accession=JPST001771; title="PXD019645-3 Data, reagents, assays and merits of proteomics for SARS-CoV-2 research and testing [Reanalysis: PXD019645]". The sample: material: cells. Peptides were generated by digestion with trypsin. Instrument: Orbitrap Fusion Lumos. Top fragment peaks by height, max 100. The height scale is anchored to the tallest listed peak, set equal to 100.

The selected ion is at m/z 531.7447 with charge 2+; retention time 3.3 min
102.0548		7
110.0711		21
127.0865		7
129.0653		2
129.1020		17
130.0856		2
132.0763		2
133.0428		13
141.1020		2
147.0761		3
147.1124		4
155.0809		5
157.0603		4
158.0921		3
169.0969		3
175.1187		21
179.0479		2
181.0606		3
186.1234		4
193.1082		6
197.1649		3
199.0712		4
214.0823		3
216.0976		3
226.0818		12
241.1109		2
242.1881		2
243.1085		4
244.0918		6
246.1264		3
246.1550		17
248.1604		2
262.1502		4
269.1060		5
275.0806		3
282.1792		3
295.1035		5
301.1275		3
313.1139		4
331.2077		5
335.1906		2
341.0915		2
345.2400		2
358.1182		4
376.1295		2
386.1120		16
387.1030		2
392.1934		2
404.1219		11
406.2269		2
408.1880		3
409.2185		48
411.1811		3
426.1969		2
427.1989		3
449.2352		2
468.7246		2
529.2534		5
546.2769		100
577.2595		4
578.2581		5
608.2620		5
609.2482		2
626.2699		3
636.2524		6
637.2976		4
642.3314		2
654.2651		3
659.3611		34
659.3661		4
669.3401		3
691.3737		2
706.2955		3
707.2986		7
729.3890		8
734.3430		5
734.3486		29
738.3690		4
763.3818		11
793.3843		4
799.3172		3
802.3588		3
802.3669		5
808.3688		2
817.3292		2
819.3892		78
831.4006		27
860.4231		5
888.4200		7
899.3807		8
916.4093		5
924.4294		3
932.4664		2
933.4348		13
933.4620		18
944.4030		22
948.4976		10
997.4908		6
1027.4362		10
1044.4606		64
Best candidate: ENC[+57.0215]LHYAR, 0.99
Modified residues: carbamidomethylation on C3; Formula: C44H67N15O14S; Calculated mass: 1061.4713 Da; Mass error: +3.4 ppm; Intensity explained: 51%; Cleavages seen: 7 of 7
Peak labels:
546.2769: y4
819.3892: y6
409.2185: y3
659.3611: y5
175.1187: y1
110.0711: imm H
246.1550: y2
386.1120: b3-H2O
133.0428: imm C(cam)
933.4348: y7
226.0818: b2-H2O
404.1219: b3
102.0548: a1
636.2524: b5-H2O
244.0918: b2
916.4093: y7-NH3
529.2534: y4-NH3
802.3669: y6-NH3
654.2651: b5
301.1275: int HY
626.2699: a5
216.0976: a2
799.3172: b6-H2O
158.0921: y1-NH3
411.1811: int C[+57.0215]LH
275.0806: int NC[+57.0215]
392.1934: y3-NH3
817.3292: b6
376.1295: a3
642.3314: y5-NH3